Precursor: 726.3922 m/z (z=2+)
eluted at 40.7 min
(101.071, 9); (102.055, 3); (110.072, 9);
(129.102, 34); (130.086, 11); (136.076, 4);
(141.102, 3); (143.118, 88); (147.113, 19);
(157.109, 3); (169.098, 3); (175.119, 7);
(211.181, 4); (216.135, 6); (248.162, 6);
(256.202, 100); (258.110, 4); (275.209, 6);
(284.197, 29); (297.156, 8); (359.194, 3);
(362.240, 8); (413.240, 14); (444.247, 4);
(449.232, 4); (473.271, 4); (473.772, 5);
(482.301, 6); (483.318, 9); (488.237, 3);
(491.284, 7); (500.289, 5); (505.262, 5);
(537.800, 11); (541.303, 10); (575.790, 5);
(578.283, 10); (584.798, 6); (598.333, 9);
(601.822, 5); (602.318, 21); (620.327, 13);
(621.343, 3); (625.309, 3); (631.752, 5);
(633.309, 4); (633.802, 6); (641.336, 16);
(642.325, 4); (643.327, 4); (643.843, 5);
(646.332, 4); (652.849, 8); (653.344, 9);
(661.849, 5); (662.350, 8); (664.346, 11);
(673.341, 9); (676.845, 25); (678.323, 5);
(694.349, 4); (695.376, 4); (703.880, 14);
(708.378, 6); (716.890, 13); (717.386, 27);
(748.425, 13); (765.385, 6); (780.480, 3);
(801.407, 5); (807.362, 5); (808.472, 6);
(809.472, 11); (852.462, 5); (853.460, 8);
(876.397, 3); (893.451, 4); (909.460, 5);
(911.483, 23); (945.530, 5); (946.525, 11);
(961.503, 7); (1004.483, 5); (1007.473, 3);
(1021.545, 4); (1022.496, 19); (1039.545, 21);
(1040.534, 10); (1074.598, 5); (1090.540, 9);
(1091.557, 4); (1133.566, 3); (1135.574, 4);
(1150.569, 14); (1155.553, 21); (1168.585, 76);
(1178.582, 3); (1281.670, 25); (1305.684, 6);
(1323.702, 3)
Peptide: (+57.02)-LLEQYKEESKK
Probability: 0.80
Other candidates: other, 0.20
Neutral mass: 1450.770 Da
Annotation: a(2) 256.202; a(1) 143.118; y(9) 1168.585; y(1)-18 129.102; b(2) 284.197; parent-18^2 717.386; y(10) 1281.670; y(7) 911.483; y(5)-18 602.318; y(8) 1039.545; y(1) 147.113; y(10)^2 641.336; y(9)-18 1150.569; b(3) 413.240; y(5) 620.327; y(6) 748.425; y(1)-17 130.086; b(4) 541.303; b(8) 1090.540; immonium Q 101.071; b(10)^2 653.344; y(3) 362.240; b(7) 961.503; y(4) 491.284; y(2) 275.209; internal-SK 216.135; y(9)^2 584.798; b(10) 1305.684; y(9)-18^2 575.790; immonium Y 136.076; y(4)-18 473.271; y(8)-18 1021.545; internal-EQ 258.110; immonium E 102.055

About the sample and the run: Sample: Homo sapiens. Sample conditions: material: anti-Flag immunoprecipitate from whole-cell lysate; extract: Flag affinity pull-down, SDS-PAGE gel bands. The proteins were cleaved with trypsin. Instrument: Q Exactive HF (fragmentation by HCD).